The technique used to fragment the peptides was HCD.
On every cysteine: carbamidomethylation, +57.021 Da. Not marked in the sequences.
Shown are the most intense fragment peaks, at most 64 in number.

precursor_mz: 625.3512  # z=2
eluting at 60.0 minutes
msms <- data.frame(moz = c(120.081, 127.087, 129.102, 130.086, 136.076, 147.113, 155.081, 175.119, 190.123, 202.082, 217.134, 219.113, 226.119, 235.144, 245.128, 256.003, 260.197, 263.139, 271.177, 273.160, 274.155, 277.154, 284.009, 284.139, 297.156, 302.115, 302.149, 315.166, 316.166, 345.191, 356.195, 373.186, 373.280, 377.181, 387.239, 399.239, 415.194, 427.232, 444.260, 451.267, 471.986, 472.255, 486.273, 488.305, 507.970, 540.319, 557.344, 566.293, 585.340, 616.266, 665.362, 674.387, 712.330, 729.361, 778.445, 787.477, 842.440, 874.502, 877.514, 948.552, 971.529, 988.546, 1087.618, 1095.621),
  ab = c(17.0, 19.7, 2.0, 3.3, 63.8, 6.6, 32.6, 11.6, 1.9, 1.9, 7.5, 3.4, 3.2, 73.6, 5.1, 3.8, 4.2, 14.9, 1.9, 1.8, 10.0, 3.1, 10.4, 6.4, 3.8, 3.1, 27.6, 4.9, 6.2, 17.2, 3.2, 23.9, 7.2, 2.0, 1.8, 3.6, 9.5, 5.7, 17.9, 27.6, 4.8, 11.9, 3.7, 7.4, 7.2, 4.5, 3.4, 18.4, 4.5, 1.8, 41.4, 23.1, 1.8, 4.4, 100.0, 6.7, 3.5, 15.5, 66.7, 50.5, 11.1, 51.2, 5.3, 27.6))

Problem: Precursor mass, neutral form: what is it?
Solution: With 1.00728 as the proton mass, (m/z − 1.00728) × 2 = 1248.688 Da.

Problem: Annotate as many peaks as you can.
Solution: immonium F (120.08); a2 (127.09); immonium Y (136.08); b2 (155.08); y1 (175.12); int(PF-CO) (217.13); int(FA) (219.11); int(PF) (245.13); y2-NH3 (271.18); a3 (274.16); int(YI) (277.15); b3-H2O (284.14); b3 (302.15); int(PFA) (316.17); a4 (345.19); b4 (373.19); a5 (444.26); y3 (451.27); b5 (472.26); a6 (557.34); y4 (566.29); b6 (585.34); y5 (665.36); y6 (778.45); y7 (877.51); y8 (948.55); y9 (1095.62)

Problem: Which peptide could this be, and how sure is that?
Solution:
1. GPFAVLVDYIR [almost certain, 99%]

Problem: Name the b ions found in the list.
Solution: b2, b3, b4, b5 and b6.